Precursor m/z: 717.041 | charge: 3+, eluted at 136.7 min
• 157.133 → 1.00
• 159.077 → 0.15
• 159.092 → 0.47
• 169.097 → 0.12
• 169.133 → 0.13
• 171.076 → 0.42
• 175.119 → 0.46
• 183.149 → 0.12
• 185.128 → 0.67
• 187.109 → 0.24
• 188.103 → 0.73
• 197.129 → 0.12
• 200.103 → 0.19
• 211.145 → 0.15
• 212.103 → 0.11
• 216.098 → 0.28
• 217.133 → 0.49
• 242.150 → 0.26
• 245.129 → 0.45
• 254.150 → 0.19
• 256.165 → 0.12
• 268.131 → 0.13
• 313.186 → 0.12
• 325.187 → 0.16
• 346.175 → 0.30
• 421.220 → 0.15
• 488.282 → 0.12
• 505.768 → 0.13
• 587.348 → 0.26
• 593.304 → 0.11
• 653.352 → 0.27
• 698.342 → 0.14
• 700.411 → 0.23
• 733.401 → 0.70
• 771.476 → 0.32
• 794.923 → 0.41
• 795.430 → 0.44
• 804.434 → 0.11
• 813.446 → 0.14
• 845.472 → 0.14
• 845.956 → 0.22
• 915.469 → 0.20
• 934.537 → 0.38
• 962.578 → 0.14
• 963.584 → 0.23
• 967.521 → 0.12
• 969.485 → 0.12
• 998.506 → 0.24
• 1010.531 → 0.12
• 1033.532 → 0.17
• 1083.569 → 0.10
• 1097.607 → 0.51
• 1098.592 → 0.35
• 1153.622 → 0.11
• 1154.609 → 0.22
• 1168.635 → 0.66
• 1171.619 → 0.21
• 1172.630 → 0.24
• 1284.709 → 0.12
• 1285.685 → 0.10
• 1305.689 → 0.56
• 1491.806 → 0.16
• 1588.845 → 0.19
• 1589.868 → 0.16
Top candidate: NTPFTPSVHAYYALVEALR [0.99]
Modifications: none
Elemental formula: C100H149N25O28
Explained intensity: 37%
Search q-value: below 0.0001
Protein: 2-aminoethylphosphonate--pyruvate transaminase (phnW, Q1LMD7)
Neutral mass: 2148.101 Da
Order not shown by the fragments: N1-T2, P3-T5, S7-V8, A13-L14, E16-L18
Peak identities:
175.119  y1
488.282  y4
587.348  y5
771.476  y7
934.537  y8
1097.607  y9
1168.635  y10
1305.689  y11
653.352  y11++
1491.806  y13
1588.845  y14
794.923  y14++
967.521  y17++
216.098  b2
188.103  a2
346.175  int(TPF)
421.220  int(PSVH)
795.430  y14++ isotope

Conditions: The sample under study is from Cupriavidus metallidurans CH34. Sample details: medium: Tris-buffered mineral salt medium with sodium gluconate. The protein sample was treated with trypsin for digestion. The peptide ions were fragmented by HCD; the mass spectrometer was Orbitrap Exploris 480.